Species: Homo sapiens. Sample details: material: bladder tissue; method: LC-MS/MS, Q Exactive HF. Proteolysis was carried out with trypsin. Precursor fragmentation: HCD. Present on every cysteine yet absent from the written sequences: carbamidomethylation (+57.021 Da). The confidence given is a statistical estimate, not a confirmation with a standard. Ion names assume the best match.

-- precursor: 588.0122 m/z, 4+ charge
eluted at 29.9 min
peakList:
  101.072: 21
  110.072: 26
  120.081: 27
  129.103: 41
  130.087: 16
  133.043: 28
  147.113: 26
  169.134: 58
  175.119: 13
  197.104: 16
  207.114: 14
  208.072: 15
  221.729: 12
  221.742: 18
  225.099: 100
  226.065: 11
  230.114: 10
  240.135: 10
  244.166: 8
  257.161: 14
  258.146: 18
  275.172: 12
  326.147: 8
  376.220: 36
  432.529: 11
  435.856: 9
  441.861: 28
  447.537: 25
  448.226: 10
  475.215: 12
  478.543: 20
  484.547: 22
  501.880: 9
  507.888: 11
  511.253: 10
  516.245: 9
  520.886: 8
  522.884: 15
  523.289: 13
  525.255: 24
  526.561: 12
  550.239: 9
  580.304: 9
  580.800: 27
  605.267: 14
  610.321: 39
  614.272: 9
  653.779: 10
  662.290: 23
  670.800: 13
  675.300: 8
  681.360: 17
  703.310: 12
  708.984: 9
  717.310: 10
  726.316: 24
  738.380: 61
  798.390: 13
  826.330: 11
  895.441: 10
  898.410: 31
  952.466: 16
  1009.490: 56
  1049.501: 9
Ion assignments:
147.113 → y1
275.172 → y2
376.220 → y3
523.289 → y4
610.321 → y5
681.360 → y6
738.380 → y7
898.410 → y8
675.300 → y17+++
708.984 → y18+++
225.099 → b2
326.147 → b3
1049.501 → b9
525.255 → b9++
605.267 → b10++
662.290 → b11++
441.861 → b11+++
726.316 → b12++
484.547 → b12+++
129.103 → y1-H2O
130.087 → y1-NH3
257.161 → y2-H2O
258.146 → y2-NH3
516.245 → b9-H2O++
653.779 → b11-NH3++
717.310 → b12-H2O++
826.330 → b14-NH3++
197.104 → a2
230.114 → int TQ
101.072 → imm(Q)
110.072 → imm(H)
120.081 → imm(F)
133.043 → imm(C(cam))
Interpretation: SHTGERPFHCNQCGASFTQK, very strong
Molecular formula: C97H145N33O32S2; Calculated monoisotopic mass: 2348.0175 Da; Precursor mass error: +0.9 ppm; Backbone bonds with an ion: 13 of 19; Order not shown by the fragments: S1-H2, G4-H9